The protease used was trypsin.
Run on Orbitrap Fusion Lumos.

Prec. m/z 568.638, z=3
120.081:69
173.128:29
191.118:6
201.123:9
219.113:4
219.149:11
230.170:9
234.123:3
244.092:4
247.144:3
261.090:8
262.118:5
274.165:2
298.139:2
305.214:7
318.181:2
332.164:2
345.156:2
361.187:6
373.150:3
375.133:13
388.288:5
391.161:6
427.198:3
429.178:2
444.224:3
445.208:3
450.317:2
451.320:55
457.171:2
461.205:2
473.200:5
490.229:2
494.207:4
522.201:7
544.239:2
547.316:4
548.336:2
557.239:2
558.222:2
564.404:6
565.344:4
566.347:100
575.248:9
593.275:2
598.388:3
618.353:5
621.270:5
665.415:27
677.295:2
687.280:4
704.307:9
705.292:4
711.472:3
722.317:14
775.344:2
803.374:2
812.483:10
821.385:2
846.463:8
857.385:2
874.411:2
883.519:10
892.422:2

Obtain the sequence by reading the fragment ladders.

Given a precursor m/z of 568.638 and a charge of 3+, the neutral mass equals 1702.892 Da.

Series: y; read from: C-terminus; start: water plus a proton (19.018):
y1 451.320: +432.302 = K(+304.21)
y2 566.347: +115.027 = D
y3 665.415: +99.068 = V
y4 812.483: +147.068 = F
y5 883.519: +71.036 = A
MH+ minus the last y ion: 820.38 = a gap of unknown composition

Series: b; read from: N-terminus; start: a proton (1.007):
b2 201.123: +200.116 = possibly L/I + S, or T + V
b3 332.164: +131.041 = M
b4 461.205: +129.041 = E
b5 575.248: +114.043 = N
b6 722.317: +147.069 = F
b7 821.385: +99.068 = V
b8 892.422: +71.037 = A

From these steps alone: [200.116]MENFVAFVDK(+304.21).

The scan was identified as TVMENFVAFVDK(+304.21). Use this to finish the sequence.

200.116: TV, 200.116 by calculation
Peptide mass: 1702.892 Da (calculated).

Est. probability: 0.99
Annotation: 120.08 [immonium F], 173.13 [a2], 191.12 [internal-AF-CO], 201.12 [b2], 219.11 [internal-AF], 219.15 [internal-FV-CO], 234.12 [internal-NF-CO], 244.09 [internal-EN], 247.14 [internal-FV], 261.09 [internal-ME], 262.12 [internal-NF], 305.21 [cleaved tag], 318.18 [internal-FVA], 332.16 [b3], 361.19 [internal-NFV], 373.15 [internal-ENF-H2O], 375.13 [internal-MEN], 391.16 [internal-ENF], 451.32 [y1], 461.21 [b4], 490.23 [internal-ENFV], 522.20 [internal-MENF], 548.34 [y2-H2O], 557.24 [b5-H2O], 558.22 [b5-NH3], 566.35 [y2], 575.25 [b5], 665.42 [y3], 704.31 [b6-H2O], 705.29 [b6-NH3], 722.32 [b6], 803.37 [b7-H2O], 812.48 [y4], 821.39 [b7], 874.41 [b8-H2O], 883.52 [y5], 892.42 [b8]